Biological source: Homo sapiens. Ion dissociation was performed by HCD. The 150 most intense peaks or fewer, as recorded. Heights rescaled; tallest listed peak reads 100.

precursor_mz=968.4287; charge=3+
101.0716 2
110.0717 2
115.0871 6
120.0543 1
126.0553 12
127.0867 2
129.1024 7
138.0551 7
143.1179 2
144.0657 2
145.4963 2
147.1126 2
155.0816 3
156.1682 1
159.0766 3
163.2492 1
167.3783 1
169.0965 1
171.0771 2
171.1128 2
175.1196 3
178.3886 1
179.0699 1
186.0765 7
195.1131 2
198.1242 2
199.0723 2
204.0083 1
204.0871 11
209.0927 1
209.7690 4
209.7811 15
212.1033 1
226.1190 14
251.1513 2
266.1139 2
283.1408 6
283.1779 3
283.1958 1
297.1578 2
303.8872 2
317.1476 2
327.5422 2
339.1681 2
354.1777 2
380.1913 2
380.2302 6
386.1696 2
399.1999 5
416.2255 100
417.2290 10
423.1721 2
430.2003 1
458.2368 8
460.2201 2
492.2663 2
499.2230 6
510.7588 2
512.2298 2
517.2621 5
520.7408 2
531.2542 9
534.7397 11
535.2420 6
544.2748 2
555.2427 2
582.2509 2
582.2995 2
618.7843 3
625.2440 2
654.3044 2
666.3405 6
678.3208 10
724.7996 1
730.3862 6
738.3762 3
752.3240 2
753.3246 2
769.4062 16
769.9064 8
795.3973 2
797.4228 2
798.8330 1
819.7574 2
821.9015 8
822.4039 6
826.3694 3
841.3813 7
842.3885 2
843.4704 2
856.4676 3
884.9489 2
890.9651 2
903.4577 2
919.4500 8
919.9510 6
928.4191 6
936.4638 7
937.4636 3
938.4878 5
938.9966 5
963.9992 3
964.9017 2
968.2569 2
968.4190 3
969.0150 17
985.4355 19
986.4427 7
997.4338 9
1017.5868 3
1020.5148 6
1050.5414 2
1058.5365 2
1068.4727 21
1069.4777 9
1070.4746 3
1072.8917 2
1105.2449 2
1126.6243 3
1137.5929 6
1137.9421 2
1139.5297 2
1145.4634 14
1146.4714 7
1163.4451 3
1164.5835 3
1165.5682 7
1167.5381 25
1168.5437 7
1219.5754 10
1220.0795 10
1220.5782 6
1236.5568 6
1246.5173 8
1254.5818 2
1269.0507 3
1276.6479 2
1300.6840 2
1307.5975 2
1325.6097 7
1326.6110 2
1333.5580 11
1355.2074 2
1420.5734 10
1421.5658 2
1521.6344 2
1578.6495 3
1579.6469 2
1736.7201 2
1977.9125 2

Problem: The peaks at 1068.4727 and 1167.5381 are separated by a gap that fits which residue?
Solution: The gap amounts to 99.0654; the matching residue is valine (V) at residue mass 99.0684.

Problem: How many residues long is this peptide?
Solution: Its length is 28 residues.

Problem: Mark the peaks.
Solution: 175.12 y1 +R, 416.23 y4 +PGS, 531.25 y5 +N[Deamidated], 678.32 y6 +F, 841.38 y7 +Y, 928.42 y8 +S, 985.44 y9 +G, 1145.46 y10 +C[Carbamidomethyl], 1246.52 y11 +T, 1333.56 y12 +S, 1420.57 y13 +S, 1521.63 y14 +T, 1578.65 y15 +G, 1736.72 y17 +SA, 171.11 b2 +AV, 666.34 b6, 826.37 b7 +C[Carbamidomethyl], 997.43 b9 +GN, 499.22 b9(2+), 1068.47 b10 +A, 534.74 b10(2+), 1167.54 b11 +V, 1254.58 b12 +S, 1325.61 b13 +A, 399.20 y4-NH3, 380.23 b4-H2O, 1236.56 b12-H2O, 618.78 b12-H2O(2+), 1307.60 b13-H2O, 654.30 b13-H2O(2+), 143.12 a2, 968.42 parent(3+), 127.09 internal PG-CO, 155.08 internal PG, 159.08 internal SA, 317.15 internal SAGT, 110.07 imm H, 417.23 y4 iso1, 535.24 b10(2+) iso1, 842.39 y7 iso1, 986.44 y9 iso1, 1069.48 b10 iso1, 1070.47 b10 iso2, 1146.47 y10 iso1, 1168.54 b11 iso1, 1326.61 b13 iso1, 1421.57 y13 iso1, 1579.65 y15 iso1

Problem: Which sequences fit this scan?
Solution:
  AVINHMC[Carbamidomethyl]GNAVSAGTSSTC[Carbamidomethyl]GSYFN[Deamidated]PGSR, probability 0.99

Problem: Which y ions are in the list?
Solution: y1, y4, y5, y6, y7, y8, y9, y10, y11, y12, y13, y14, y15 and y17.